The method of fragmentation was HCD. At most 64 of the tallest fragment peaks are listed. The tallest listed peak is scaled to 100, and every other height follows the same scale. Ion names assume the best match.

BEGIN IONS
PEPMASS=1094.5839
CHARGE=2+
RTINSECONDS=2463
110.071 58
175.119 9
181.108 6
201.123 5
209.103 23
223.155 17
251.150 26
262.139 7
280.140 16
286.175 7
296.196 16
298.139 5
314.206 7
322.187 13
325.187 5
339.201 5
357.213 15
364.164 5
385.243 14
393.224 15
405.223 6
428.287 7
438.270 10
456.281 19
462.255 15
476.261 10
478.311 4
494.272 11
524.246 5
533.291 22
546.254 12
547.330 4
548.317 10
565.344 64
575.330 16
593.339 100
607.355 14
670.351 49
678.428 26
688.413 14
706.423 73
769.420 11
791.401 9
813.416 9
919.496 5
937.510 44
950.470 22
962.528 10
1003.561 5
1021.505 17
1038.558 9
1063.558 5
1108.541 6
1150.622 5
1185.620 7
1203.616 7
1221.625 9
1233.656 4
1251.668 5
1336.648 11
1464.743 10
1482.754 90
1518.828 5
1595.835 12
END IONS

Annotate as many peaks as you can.
262.139  y2
462.255  y4
533.291  y5
670.351  y6
769.420  y7
937.510  y9
1038.558  y10
1185.620  y11
1482.754  y14
1595.835  y15
201.123  b2
314.206  b3
385.243  b4
456.281  b5
593.339  b6
706.423  b7
1003.561  b10
1150.622  b11
1251.668  b12
1518.828  b15
357.213  y3-18
919.496  y9-18
1464.743  y14-18
296.196  b3-18
438.270  b5-18
575.330  b6-18
688.413  b7-18
1233.656  b12-18
428.287  a5
565.344  a6
678.428  a7
181.108  internal AH-28
209.103  internal AH
223.155  internal HL-28
251.150  internal HL
280.140  internal AAH
286.175  internal TLA
298.139  internal PAE
322.187  internal AHL
393.224  internal LAAH
405.223  internal PAVH
476.261  internal PAVHA
546.254  internal PAEFT
110.071  immonium H

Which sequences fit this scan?
VTLAAHLPAEFTPAVHASLDK 99%

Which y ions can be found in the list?
y2, y4, y5, y6, y7, y9, y10, y11, y14 and y15.

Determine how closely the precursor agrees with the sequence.
The calculated m/z comes out at 1094.5917, for an error of -7.1 ppm.

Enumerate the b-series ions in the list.
b2, b3, b4, b5, b6, b7, b10, b11, b12 and b15.

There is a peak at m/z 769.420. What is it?
m/z 769.420 = y7; the last 7 residues (VHASLDK), charge 1+.